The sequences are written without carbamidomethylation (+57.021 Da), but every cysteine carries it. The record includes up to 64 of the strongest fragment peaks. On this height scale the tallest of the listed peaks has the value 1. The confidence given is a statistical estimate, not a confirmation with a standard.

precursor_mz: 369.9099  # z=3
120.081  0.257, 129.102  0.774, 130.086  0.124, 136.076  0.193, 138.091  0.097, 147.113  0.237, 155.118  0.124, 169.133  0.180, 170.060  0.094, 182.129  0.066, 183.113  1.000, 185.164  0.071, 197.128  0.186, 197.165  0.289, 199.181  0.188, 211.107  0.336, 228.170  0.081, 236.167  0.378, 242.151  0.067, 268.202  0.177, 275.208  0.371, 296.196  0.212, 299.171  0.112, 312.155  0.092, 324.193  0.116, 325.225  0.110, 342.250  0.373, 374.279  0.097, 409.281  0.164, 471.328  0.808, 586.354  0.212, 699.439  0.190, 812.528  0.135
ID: LT[-18.0106]VLIDPVKK
How sure: 0.85
Could also be: none of these, 0.15
PTMs: dehydration on T2; Elemental formula: C53H94N12O13; Precursor error: +1.4 ppm; Bond coverage: 8 of 9; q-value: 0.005; Order taken from the database: L1-T2
Peak labels: 129.102 (y1-H2O), 130.086 (y1-NH3), 147.113 (y1), 155.118 (internal T[-18.0106]V-CO), 169.133 (a2), 183.113 (internal T[-18.0106]V), 197.128 (b2), 228.170 (internal VK), 236.167 (y4²⁺), 268.202 (a3), 275.208 (y2), 296.196 (b3), 312.155 (internal DPV), 325.225 (internal PVK), 374.279 (y3), 409.281 (b4), 471.328 (y4), 586.354 (y5), 699.439 (y6), 812.528 (y7)

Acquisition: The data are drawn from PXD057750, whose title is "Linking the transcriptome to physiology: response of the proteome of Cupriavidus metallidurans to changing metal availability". Organism(s): Cupriavidus metallidurans CH34. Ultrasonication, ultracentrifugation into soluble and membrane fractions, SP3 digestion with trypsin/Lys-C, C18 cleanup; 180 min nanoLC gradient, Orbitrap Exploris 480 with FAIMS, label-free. Recorded for this sample: medium: Tris-buffered mineral salt medium with sodium gluconate. Digestion was done with trypsin. Precursors were fragmented using HCD; instrument: Orbitrap Exploris 480.